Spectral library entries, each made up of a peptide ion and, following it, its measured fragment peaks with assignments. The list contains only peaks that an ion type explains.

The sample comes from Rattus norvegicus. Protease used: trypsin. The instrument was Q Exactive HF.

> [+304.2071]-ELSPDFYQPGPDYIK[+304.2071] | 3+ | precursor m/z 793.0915
1. 120.0807,486 "Imm-F"
2. 136.0756,585 "Imm-Y"
3. 155.0815,98 "internal PG"
4. 185.0919,39 "internal SP"
5. 213.0869,244 "internal PD"
6. 270.1084,132 "internal GPD"
7. 292.1291,68 "internal YQ"
8. 305.2144,71 "tag ion"
9. 360.1553,58 "internal PDF"
10. 367.1609,173 "internal PGPD"
11. 376.1502,103 "internal PDY"
12. 406.2620,37 "a_1"
13. 433.1717,45 "internal GPDY"
14. 434.2570,193 "b_1"
15. 451.3197,724 "y_1"
16. 519.3456,67 "a_2"
17. 530.2241,114 "internal PGPDY"
18. 547.3418,183 "b_2"
19. 564.4037,449 "y_2"
20. 606.3775,34 "a_3"
21. 616.3620,91 "b_3-H2O"
22. 634.3729,649 "b_3"
23. 643.3088,58 "internal PGPDYI"
24. 727.4672,377 "y_3"
25. 842.4938,145 "y_4"
26. 846.4520,999 "b_5"
27. 939.5464,337 "y_5"
28. 965.5263,135 "a_6"
29. 993.5209,605 "b_6"
30. 996.5690,228 "y_6"
31. 1075.6113,53 "y_7-H2O"
32. 1093.6207,973 "y_7"
33. 1128.5901,130 "a_7"
34. 1156.5841,282 "b_7"
35. 1203.6685,62 "y_8-H2O"
36. 1256.6477,57 "a_8"
37. 1284.6436,228 "b_8"
Posterior probability: 0.99

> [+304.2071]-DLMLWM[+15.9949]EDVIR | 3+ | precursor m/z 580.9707
1. 159.0915,747 "Imm-W"
2. 175.1188,182 "y_1"
3. 271.1748,72 "y_2-NH3"
4. 288.2028,60 "y_2"
5. 305.2143,75 "tag ion"
6. 387.2709,175 "y_3"
7. 420.2411,389 "b_1"
8. 502.2981,159 "y_4"
9. 505.3303,79 "a_2"
10. 533.3251,678 "b_2"
11. 613.3291,66 "y_5-H2O"
12. 631.3406,377 "y_5"
13. 636.3707,156 "a_3"
14. 664.3654,999 "b_3"
15. 714.3776,552 "y_6-CH4SO"
16. 749.4555,90 "a_4"
17. 777.4494,527 "b_4"
18. 778.3756,283 "y_6"
19. 900.4564,462 "y_7-CH4SO"
20. 964.4550,127 "y_7"
21. 1013.5403,116 "y_8-CH4SO"
Posterior probability: 0.99